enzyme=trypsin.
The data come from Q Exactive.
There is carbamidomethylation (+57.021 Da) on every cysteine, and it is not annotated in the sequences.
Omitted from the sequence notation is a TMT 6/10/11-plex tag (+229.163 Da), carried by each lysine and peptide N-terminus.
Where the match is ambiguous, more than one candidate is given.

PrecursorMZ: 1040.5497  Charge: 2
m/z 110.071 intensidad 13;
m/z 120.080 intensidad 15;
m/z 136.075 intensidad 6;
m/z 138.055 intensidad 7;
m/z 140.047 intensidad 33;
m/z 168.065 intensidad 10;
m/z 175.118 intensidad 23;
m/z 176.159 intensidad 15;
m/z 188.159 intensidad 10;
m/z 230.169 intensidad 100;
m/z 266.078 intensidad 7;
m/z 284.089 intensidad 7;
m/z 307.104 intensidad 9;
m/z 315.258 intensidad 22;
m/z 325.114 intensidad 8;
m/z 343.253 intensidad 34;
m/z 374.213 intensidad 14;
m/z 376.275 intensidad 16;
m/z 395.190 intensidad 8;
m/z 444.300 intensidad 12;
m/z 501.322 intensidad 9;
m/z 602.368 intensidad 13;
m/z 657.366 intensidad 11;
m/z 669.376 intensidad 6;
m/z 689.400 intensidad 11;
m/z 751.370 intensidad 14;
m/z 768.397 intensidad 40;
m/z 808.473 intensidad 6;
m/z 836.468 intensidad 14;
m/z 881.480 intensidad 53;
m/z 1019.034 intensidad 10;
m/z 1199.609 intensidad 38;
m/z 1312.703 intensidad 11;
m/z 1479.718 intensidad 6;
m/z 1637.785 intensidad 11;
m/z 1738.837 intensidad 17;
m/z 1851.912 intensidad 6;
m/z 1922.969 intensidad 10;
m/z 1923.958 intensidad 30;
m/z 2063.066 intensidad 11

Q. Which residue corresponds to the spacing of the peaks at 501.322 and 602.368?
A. Here the gap is 101.046, a match for threonine (T) with its residue mass of 101.048.

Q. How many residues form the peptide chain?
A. Number of residues: 17.

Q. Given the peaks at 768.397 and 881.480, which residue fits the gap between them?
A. A residue mass of 113.084, that of leucine or isoleucine (L/I), matches the observed gap of 113.083.

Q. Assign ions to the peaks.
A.
175.118: y1+ +R
374.213: y3+ +QA
768.397: y7+
881.480: y8+ +L
343.253: b1+ +L
444.300: b2+ +T
501.322: b3+ +G
602.368: b4+ +T
689.400: b5+ +S
836.468: b6+ +F
1199.609: b9+ +FTD
1312.703: b10+ +L
751.370: y7-NH3+
315.258: a1+
808.473: a6+
395.190: internal-PPAE
120.080: immonium F
230.169: whole tag

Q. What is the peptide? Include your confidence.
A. LTGTSFFTDLPPAEQAR
Match confidence: confident, 99%

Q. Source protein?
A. Uncharacterized protein (NEMVEDRAFT_v1g213276, A7SJM1), residues 735 to 751 (shared; other genes: 1).

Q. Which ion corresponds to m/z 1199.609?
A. m/z 1199.609, ion b9+, the first 9 residues (LTGTSFFTD), charge 1+.

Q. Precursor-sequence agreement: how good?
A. Using the theoretical m/z of 1040.5493, one obtains an error of +0.4 ppm.

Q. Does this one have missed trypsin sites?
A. None.